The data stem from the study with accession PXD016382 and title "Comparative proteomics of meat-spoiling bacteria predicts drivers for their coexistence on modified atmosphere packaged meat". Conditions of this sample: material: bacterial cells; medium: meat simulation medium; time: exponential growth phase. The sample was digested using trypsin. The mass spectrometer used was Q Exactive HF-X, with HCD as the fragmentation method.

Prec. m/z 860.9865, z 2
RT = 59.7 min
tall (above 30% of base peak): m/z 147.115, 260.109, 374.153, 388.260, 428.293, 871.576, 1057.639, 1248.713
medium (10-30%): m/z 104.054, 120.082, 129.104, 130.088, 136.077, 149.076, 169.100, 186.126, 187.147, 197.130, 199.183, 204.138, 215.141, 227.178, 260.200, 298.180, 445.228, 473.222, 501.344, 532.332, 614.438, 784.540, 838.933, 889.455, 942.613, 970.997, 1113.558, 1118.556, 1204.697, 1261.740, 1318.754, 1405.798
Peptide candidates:
* ITTSGGFDASGLIIGAIK (0.99)
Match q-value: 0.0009
Stretches of unproven order: I1-T2, G11-L12, G15-A16
What each peak is: y(1) 147.12, y(2) 260.20, y(4) 388.26, y(5) 501.34, y(6) 614.44, y(8) 784.54, y(9) 871.58, y(10) 942.61, y(11) 1057.64, y(12) 1204.70, y(13) 1261.74, y(14) 1318.75, y(15) 1405.80, b(2) 215.14, y(1)-18 129.10, y(1)-17 130.09, b(2)-18 197.13, b(3)-18 298.18, a(2) 187.15, internal-LI-28 199.18, internal-LI 227.18, immonium F 120.08